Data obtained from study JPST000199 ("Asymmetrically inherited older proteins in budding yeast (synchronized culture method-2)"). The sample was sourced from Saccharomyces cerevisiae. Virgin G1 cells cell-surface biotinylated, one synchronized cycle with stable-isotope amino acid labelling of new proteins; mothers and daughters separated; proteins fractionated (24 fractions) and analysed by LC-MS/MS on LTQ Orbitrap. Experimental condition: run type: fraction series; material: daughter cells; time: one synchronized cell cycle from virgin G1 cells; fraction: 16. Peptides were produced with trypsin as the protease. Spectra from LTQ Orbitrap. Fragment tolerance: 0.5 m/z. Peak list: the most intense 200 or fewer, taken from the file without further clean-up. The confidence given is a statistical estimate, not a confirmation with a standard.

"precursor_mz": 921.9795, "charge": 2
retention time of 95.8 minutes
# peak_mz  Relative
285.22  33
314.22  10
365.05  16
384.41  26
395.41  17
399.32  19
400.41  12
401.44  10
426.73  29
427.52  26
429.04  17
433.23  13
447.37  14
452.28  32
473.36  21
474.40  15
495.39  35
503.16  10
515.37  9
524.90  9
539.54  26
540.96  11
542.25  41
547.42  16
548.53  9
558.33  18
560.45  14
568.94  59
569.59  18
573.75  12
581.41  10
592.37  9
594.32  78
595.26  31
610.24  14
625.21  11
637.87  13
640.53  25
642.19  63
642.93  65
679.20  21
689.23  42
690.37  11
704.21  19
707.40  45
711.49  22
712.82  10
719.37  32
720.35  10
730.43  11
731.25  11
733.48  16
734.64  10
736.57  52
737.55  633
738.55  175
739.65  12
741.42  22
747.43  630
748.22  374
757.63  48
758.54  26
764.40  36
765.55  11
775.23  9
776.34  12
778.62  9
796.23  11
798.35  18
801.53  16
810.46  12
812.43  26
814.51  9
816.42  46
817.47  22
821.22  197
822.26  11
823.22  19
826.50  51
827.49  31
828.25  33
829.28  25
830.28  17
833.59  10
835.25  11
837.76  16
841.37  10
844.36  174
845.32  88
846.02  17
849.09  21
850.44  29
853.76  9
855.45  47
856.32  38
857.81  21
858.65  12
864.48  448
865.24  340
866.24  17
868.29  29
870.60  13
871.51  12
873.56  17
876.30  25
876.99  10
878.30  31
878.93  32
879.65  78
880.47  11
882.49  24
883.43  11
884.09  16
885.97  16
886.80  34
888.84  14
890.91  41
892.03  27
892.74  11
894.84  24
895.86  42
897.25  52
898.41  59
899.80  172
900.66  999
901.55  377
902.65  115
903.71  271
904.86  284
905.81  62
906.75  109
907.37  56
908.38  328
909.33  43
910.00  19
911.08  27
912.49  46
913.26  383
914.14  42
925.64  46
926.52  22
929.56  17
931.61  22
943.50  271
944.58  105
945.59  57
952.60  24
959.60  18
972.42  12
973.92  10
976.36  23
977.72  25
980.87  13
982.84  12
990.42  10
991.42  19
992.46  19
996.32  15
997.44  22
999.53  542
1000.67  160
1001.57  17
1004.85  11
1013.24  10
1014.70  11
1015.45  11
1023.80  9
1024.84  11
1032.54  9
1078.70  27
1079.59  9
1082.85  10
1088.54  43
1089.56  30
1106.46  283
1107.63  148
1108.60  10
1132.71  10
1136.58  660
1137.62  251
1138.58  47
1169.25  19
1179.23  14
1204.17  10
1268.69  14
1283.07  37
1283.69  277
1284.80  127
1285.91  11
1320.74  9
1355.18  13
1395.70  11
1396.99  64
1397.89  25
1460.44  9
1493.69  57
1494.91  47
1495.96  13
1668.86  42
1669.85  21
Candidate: DSFPIFHVYPTSSLAR[Label:13C(6)] - 99%
Elemental formula: C80[13C]6H125N21O24; Error: +2.0 ppm; Share of listed intensity explained: 57%; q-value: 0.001; Precursor neutral mass: 1841.944 Da; Order taken from the database: P4-I5, P10-S12, S13-R16
Fragment assignments: 452.28: y4 | 542.25: b5-H2O | 689.23: b6-H2O | 690.37: b6-H2O iso1 | 707.40: b6 | 719.37: y7-H2O | 737.55: y7 | 738.55: y7 iso1 | 747.43: y13²⁺ | 816.42: a7 | 821.22: y14²⁺ | 826.50: b7-H2O | 827.49: b7-H2O iso1 | 844.36: b7 | 845.32: b7 iso1 | 864.48: y15²⁺ | 882.49: y8-H2O | 900.66: y8 | 901.55: y8 iso1 | 913.26: p-H2O²⁺ | 943.50: b8 | 944.58: b8 iso1 | 999.53: y9 | 1000.67: y9 iso1 | 1088.54: b9-H2O | 1089.56: b9-H2O iso1 | 1106.46: b9 | 1107.63: b9 iso1 | 1136.58: y10 | 1137.62: y10 iso1 | 1283.69: y11 | 1284.80: y11 iso1